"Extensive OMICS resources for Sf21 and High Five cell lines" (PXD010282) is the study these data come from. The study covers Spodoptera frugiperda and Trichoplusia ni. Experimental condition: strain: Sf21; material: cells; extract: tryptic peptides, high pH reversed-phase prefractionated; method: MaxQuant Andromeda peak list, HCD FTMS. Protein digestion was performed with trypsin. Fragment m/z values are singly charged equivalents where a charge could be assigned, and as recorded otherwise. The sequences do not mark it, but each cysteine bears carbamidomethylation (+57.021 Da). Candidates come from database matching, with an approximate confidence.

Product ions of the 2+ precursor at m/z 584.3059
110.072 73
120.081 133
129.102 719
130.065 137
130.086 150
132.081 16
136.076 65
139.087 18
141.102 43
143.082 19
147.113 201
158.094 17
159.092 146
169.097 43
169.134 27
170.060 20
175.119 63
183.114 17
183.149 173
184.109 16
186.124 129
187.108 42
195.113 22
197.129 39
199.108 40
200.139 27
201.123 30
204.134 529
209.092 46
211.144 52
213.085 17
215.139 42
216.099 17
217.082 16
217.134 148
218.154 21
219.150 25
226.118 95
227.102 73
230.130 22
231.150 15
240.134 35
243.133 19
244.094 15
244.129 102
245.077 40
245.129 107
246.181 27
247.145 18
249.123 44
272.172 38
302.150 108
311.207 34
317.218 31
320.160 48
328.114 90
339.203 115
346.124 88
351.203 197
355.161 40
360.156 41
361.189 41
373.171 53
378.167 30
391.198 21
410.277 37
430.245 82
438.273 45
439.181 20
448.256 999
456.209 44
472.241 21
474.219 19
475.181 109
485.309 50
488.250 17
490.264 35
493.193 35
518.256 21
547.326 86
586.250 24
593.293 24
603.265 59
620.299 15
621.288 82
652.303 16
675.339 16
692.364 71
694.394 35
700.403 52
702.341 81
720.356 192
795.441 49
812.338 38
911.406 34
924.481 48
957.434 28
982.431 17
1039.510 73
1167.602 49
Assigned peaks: 147.113 -> y1; 204.134 -> y2; 351.203 -> y3; 448.256 -> y4; 547.326 -> y5; 694.394 -> y6; 795.441 -> y7; 924.481 -> y8; 1039.510 -> y9; 244.129 -> b2; 373.171 -> b3; 474.219 -> b4; 621.288 -> b5; 720.356 -> b6; 129.102 -> y1-18; 130.086 -> y1-17; 186.124 -> y2-18; 187.108 -> y2-17; 430.245 -> y4-18; 226.118 -> b2-18; 227.102 -> b2-17; 355.161 -> b3-18; 456.209 -> b4-18; 702.341 -> b6-18; 593.293 -> a5; 692.364 -> a6; 1167.602 -> precursor; 169.134 -> internal VP-28; 197.129 -> internal VP; 217.082 -> internal DE-28; 217.134 -> internal PF-28; 219.150 -> internal FV-28; 245.077 -> internal DE; 245.129 -> internal PF; 247.145 -> internal FV; 249.123 -> internal TF; 302.150 -> internal PFG; 328.114 -> internal DET-18; 346.124 -> internal DET; 360.156 -> internal ETF-18; 378.167 -> internal ETF; 493.193 -> internal DETF; 120.081 -> imm. F
First choice: KDETFVPFGK, secure
Formula: C55H82N12O16
Mass error: +0.1 ppm
Matched intensity: 70%
Cleavages seen: 9 of 9
Precursor neutral mass: 1166.597 Da
Residues the ladder does not order: none